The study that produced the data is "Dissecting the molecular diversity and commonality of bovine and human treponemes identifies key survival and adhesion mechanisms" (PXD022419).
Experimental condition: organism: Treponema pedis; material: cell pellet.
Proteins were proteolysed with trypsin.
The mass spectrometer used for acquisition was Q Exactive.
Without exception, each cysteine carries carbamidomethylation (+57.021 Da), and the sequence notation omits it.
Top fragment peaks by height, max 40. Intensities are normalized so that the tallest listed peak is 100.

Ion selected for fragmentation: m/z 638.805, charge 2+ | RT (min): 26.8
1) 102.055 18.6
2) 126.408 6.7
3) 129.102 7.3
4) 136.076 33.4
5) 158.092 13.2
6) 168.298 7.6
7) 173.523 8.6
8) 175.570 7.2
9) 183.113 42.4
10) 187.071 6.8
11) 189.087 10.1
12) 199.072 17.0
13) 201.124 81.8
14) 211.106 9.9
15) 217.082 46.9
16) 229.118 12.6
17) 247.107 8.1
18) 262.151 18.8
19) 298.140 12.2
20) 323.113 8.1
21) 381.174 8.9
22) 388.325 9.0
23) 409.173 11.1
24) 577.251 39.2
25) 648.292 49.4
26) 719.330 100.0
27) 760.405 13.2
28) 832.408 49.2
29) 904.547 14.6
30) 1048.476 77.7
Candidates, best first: {"EVSELAAGEESR": 0.99}
Mods: none
Monoisotopic mass: 1275.5943 Da
Bonds covered: 6 of 11
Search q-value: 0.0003
From protein: Malonyl CoA-acyl carrier protein transacylase (TPE_2031, S5ZW09)
Location: 268-279
Measured neutral mass: 1275.595 Da
Ion assignments: y2 = 262.151; y5 = 577.251; y6 = 648.292; y7 = 719.330; y8 = 832.408; y10 = 1048.476; b2 = 229.118; y1-NH3 = 158.092; b2-H2O = 211.106; b3-H2O = 298.140; a1 = 102.055; a2 = 201.124; internal GE = 187.071; internal SE-CO = 189.087; internal SE-H2O = 199.072; internal SE = 217.082